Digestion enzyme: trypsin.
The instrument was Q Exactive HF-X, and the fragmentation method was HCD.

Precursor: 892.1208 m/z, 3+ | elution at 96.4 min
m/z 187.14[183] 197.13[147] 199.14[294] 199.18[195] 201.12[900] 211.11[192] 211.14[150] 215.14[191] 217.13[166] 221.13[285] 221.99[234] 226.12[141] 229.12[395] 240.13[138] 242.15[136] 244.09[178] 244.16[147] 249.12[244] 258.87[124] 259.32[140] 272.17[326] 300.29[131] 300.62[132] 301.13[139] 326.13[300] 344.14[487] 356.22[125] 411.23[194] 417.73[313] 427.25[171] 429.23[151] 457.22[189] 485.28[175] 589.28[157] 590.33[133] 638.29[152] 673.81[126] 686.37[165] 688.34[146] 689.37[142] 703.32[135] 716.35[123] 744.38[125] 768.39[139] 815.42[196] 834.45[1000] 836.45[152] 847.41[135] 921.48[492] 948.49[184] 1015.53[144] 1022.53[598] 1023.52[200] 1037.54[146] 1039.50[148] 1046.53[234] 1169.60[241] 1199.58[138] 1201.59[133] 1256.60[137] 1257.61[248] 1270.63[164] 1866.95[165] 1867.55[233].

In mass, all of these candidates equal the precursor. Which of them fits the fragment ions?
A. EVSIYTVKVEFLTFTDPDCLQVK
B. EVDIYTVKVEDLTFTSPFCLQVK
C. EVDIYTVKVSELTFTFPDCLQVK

EVDIYTVKVEDLTFTSPFCLQVK, option B.

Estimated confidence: 0.90
Fragment annotation:
int. LT-CO	187.14
int. LT-H2O	197.13
a2	201.12
b2-H2O	211.11
int. LT	215.14
int. TF-CO	221.13
b2	229.12
int. LQ	242.15
y4^2	244.16
int. TF	249.12
b3-H2O	326.13
b3	344.14
y7^2	417.73
a4	429.23
b4	457.22
int. PFCLQ	589.28
y5	590.33
int. PFCLQV	688.34
b6-H2O	703.32
b13-H2O^2	744.38
y7	834.45
y8	921.48
b8	948.49
y9	1022.53
y10	1169.60
y11	1270.63